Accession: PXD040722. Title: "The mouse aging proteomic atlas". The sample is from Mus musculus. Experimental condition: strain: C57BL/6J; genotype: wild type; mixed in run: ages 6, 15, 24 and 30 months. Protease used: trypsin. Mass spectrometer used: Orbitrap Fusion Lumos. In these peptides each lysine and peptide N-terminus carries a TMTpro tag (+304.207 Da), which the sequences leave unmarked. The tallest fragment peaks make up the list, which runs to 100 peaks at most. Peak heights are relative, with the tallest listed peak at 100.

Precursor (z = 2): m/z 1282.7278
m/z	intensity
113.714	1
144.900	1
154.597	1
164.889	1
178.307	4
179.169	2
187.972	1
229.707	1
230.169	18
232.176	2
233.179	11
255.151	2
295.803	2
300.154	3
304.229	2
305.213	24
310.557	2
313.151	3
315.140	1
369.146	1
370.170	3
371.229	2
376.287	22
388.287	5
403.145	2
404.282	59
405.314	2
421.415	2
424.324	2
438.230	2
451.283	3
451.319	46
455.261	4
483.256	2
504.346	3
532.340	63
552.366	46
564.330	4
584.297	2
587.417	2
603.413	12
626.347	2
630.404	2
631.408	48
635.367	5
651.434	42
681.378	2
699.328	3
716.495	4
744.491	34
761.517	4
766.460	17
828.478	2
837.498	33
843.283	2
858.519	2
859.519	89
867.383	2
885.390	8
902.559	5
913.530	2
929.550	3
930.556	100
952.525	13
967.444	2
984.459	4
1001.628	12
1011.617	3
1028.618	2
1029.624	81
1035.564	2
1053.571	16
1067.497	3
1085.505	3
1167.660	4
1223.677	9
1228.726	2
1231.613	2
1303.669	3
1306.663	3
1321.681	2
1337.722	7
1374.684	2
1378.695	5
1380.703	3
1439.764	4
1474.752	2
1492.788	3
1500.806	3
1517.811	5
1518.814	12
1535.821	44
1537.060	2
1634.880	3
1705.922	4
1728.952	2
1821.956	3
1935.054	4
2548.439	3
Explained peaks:
* 451.319 = y1 +K
* 552.366 = y2 +T
* 651.434 = y3 +V
* 766.460 = y4 +D
* 837.498 = y5 +A
* 952.525 = y6 +D
* 1053.571 = y7 +T
* 1223.677 = y9 +GL
* 1337.722 = y10 +N
* 1535.821 = y12 +PT
* 1634.880 = y13 +V
* 1705.922 = y14 +A
* 404.282 = b1 +V
* 532.340 = b2 +Q
* 631.408 = b3 +V
* 744.491 = b4 +L
* 859.519 = b5 +D
* 930.556 = b6 +A
* 1029.624 = b7 +V
* 1035.564 = y7-H2O
* 1517.811 = y12-H2O
* 913.530 = b6-NH3
* 1011.617 = b7-H2O
* 376.287 = a1
* 504.346 = a2
* 603.413 = a3
* 716.495 = a4
* 902.559 = a6
* 1001.628 = a7
* 300.154 = int LDA
* 313.151 = int PTN
* 370.170 = int PTNG
* 403.145 = int TDAD
* 483.256 = int PTNGL
* 305.213 = tag ion
Peptide candidates:
1) VQVLDAVPTNGLTDADVTK [99%]
PTMs: only the fixed ones | Elemental formula: C100[13C]14H192N24[15N]4O37 | Precursor mass error: +2.2 ppm | Explained intensity: 81% | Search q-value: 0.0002 | Protein match: 1-acyl-sn-glycerol-3-phosphate acyltransferase beta (Agpat2, Q8K3K7) | Protein positions: 225-243 | Observed mass: 2563.441 Da | Residues whose order the peaks leave open: P8-T9, G11-L12